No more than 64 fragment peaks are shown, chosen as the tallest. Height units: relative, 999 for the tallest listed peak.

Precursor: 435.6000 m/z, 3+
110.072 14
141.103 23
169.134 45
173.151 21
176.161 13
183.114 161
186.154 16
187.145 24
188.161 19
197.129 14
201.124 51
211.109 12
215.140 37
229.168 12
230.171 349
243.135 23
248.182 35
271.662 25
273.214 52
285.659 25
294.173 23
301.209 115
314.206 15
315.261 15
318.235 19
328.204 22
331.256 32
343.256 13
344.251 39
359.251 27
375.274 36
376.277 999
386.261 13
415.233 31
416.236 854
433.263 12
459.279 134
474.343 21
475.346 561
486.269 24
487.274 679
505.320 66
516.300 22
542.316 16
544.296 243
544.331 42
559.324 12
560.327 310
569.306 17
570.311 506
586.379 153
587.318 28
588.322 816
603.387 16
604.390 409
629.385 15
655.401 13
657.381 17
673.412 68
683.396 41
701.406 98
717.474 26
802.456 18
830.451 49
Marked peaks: [(376.28, "y1 +K(+229.16)"), (475.35, "y2 +V"), (604.39, "y3 +E"), (717.47, "y4 +I"), (301.21, "b1 +(+229.16)-A"), (416.24, "b2 +N(+0.98)"), (487.27, "b3 +A"), (588.32, "b4 +T"), (701.41, "b5 +I"), (830.45, "b6 +E"), (586.38, "y3-H2O"), (570.31, "b4-H2O"), (683.40, "b5-H2O"), (273.21, "a1"), (459.28, "a3"), (560.33, "a4"), (673.41, "a5"), (802.46, "a6"), (187.15, "int(TI-CO)"), (197.13, "int(TI-H2O)"), (215.14, "int(TI)"), (243.14, "int(IE)"), (230.17, "cleaved tag")]
Peptide call: (+229.16)-AN(+0.98)ATIEVK(+229.16) [almost certain]
PTMs: a TMT 6/10/11-plex tag on the N-terminus, deamidation on N2 and a TMT 6/10/11-plex tag on K8; Chemical formula: C52[13C]8H103N11[15N]2O18; Calculated monoisotopic mass: 1303.7753 Da; Species: Mus musculus; Order taken from the database: none

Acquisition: Source species: Mus musculus. Sample details: strain: C57BL/6J; material: pancreatic islets.